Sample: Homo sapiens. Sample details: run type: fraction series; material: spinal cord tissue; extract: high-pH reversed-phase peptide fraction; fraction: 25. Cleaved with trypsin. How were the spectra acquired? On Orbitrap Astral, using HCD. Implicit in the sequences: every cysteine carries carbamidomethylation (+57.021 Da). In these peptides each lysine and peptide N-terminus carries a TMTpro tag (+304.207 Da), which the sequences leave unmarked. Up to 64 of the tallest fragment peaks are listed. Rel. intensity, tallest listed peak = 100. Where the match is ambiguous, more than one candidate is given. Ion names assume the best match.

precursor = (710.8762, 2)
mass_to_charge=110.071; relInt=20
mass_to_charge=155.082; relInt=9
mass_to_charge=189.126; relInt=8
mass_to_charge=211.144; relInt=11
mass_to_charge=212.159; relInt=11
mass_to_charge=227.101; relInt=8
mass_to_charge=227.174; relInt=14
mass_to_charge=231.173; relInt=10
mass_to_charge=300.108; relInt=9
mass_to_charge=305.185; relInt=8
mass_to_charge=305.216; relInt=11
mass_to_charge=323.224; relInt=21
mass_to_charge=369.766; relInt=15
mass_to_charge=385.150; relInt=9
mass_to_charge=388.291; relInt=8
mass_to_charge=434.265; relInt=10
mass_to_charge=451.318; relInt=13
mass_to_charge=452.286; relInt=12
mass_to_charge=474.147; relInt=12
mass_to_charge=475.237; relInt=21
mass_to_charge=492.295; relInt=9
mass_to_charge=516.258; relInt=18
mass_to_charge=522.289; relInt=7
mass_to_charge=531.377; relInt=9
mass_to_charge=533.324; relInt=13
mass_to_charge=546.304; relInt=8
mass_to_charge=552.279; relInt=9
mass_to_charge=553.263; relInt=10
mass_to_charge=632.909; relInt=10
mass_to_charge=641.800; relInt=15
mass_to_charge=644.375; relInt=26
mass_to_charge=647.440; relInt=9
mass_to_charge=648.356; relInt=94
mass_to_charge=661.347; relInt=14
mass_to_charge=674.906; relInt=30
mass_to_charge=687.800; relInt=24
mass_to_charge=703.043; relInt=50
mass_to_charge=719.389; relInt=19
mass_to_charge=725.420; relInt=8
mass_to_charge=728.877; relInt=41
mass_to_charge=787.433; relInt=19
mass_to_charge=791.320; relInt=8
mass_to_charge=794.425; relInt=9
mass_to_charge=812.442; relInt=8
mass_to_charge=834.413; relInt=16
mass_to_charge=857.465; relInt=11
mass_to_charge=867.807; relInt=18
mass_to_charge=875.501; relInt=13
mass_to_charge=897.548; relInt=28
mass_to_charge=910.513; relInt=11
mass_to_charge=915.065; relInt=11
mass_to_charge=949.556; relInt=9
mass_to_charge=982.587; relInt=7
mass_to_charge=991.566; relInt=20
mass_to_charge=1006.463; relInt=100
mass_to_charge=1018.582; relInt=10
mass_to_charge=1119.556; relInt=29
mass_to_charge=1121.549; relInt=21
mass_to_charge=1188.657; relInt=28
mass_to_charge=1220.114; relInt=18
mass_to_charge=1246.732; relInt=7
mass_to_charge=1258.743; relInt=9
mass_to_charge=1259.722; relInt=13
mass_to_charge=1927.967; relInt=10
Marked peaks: 189.126 y2 | 305.216 tag ion | 434.265 b1 | 533.324 b2 | 648.356 b3 | 719.389 b4 | 834.413 b5 | 1006.463 b7 | 1119.556 b8
Matches:
1. EVDADGDLIAV (confidence 99%)
Modified residues: only the fixed ones | Calculated mass: 1419.7418 Da | Error: -2.8 ppm | Explained intensity: 27% | Protein's organism: Homo sapiens | Peptide ends: one end was not made by the enzyme | Order not shown by the fragments: G6-D7, A10-V11